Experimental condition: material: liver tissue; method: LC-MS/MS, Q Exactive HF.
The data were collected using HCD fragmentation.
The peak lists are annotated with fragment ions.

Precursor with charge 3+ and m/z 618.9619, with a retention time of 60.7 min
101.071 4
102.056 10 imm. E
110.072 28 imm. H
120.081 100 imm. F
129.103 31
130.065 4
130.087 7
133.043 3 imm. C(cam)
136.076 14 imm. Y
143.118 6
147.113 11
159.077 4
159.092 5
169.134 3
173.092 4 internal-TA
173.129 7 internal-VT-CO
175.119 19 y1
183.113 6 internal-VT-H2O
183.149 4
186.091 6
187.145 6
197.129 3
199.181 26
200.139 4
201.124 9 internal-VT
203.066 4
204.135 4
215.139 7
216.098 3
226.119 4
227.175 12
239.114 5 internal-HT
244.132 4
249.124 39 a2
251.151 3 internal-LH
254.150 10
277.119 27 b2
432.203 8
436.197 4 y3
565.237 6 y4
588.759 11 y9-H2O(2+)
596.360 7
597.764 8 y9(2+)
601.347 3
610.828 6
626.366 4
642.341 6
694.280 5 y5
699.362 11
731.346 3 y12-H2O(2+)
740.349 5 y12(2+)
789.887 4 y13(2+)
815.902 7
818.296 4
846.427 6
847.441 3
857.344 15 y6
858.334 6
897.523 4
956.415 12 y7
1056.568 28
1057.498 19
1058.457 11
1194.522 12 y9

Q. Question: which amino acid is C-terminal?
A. Arginine, symbol R.

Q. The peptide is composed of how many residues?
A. 15 residues in total.

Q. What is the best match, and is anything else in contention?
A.
- FEVTALHTVYEETC[+57.0215]R, 0.99

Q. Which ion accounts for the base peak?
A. The peak at m/z 120.081 is the ion imm. F, which here means the immonium ion of phenylalanine.

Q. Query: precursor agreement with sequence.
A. With a calculated m/z of 618.9612, the error comes to +1.1 ppm.